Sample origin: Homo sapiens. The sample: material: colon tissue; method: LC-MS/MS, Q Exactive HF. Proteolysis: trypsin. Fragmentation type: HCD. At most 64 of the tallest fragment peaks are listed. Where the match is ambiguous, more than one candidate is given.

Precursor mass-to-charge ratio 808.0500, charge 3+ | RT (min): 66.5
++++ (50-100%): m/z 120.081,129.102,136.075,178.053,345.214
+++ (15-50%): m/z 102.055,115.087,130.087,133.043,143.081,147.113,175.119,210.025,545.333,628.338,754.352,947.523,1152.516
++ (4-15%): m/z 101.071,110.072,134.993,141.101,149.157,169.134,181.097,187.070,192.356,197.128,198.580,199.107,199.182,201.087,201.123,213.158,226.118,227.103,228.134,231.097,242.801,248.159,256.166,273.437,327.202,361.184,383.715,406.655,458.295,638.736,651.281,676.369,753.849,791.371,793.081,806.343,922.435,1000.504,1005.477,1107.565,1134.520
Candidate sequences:
1. AAENHQGTLTEYC[Carbamidomethyl]GTLMSLPTK (very high, 99%)
Explained intensity: 60%
Source protein: Putative neutrophil cytosol factor 1B (NCF1B, A6NI72)
Residues: 87-108
Order taken from the database: E3-Q6, G7-L9, T10-E11, G14-L16
Fragment assignments:
101.071  imm(Q)
102.055  imm(E)
110.072  imm(H)
115.087  a(2)
129.102  y(1)-H2O
130.087  y(1)-NH3
133.043  imm(C(cam))
136.075  imm(Y)
143.081  b(2)
147.113  y(1)
181.097  internal-PT-H2O
199.107  internal-PT
201.087  internal-AE
201.123  internal-SL
231.097  internal-TE
248.159  y(2)
327.202  y(3)-H2O
345.214  y(3)
458.295  y(4)
545.333  y(5)
651.281  b(6)
676.369  y(6)
922.435  b(9)
947.523  y(9)
1005.477  b(10)-H2O
1107.565  y(10)
1134.520  b(11)-H2O
1152.516  b(11)